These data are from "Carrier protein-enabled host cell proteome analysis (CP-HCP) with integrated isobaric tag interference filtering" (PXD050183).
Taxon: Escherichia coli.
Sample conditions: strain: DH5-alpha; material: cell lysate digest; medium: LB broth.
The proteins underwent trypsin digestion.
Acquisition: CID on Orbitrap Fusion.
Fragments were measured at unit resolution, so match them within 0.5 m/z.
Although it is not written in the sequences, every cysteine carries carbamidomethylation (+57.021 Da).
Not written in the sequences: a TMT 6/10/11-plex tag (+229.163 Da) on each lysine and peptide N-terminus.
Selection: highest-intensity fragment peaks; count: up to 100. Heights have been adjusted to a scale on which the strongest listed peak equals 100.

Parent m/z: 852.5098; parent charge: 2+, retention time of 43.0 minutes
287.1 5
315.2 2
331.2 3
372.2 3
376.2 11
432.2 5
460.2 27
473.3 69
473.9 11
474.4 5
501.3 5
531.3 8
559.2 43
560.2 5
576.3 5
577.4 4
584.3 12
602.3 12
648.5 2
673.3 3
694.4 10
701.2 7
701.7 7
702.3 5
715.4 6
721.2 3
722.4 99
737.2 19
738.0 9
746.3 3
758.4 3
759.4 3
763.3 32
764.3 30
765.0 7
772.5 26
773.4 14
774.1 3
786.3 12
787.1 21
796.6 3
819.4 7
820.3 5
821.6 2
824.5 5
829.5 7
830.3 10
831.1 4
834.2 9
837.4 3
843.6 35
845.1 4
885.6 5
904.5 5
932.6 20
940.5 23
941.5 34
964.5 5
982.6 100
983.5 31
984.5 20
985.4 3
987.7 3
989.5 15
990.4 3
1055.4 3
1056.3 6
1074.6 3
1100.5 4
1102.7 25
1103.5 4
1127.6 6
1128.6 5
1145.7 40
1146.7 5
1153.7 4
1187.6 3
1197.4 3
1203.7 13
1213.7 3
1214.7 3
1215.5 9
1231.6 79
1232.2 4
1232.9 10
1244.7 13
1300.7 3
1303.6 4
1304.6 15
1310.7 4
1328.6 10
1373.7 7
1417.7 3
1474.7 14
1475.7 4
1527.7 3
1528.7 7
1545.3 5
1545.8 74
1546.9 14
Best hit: TEVYPIGIEPK [99%]
PTMs: only the fixed ones; Chemical formula: C74[13C]8H132N14[15N]2O22; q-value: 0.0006; Taxon: Escherichia coli; Observed mass: 1703.005 Da
Marked peaks: 331.2 b_1, 376.2 y_1, 432.2 a_2, 460.2 b_2, 473.3 y_2, 531.3 a_3, 559.2 b_3, 560.2 b_3 isotope, 584.3 y_3-H2O, 602.3 y_3, 694.4 a_4, 715.4 y_4, 722.4 b_4, 772.5 y_5, 773.4 y_5 isotope, 819.4 b_5, 820.3 b_5 isotope, 843.6 precursor-H2O 2+, 885.6 y_6, 904.5 a_6, 932.6 b_6, 982.6 y_7, 983.5 y_7 isotope, 989.5 b_7, 990.4 b_7 isotope, 1074.6 a_8, 1102.7 b_8, 1103.5 b_8 isotope, 1127.6 y_8-H2O, 1145.7 y_8, 1146.7 y_8 isotope, 1203.7 a_9, 1213.7 b_9-H2O, 1231.6 b_9, 1244.7 y_9, 1300.7 a_10, 1310.7 b_10-H2O, 1328.6 b_10, 1373.7 y_10